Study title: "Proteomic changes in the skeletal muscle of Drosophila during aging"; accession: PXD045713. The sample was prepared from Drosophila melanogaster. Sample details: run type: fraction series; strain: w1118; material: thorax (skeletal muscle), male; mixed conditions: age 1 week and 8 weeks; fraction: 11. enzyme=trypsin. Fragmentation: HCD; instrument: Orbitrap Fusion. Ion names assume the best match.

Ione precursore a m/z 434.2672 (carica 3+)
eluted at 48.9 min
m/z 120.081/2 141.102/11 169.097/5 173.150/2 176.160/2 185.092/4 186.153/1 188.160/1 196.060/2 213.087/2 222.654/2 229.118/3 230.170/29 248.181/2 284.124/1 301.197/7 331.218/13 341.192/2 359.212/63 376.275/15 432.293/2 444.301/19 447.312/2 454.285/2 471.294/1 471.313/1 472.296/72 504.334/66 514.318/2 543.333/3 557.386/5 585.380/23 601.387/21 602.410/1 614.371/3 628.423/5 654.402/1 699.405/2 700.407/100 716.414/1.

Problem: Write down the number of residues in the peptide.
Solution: A total of 8 residues.

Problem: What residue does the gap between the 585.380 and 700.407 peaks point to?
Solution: Spacing 115.027 -> aspartate (D), residue mass 115.027.

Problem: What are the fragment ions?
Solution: 700.407 b4, 472.296 b2, 504.334 y3, 359.212 b1, 230.170 cleaved tag, 585.380 b3, 601.387 y4, 444.301 a2, 376.275 y1, 331.218 a1, 141.102 int. PA-28, 301.197 y4^2, 169.097 int. PA, 557.386 a3, 185.092 int. DP-28, 229.118 int. ID, 213.087 int. DP, 454.285 b2-18, 716.414 y5, 284.124 int. DPA

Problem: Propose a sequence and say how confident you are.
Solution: [TMT6plex]-EIIDPAGK[TMT6plex]
Estimated confidence: high, 98%
Alternative assignments: none close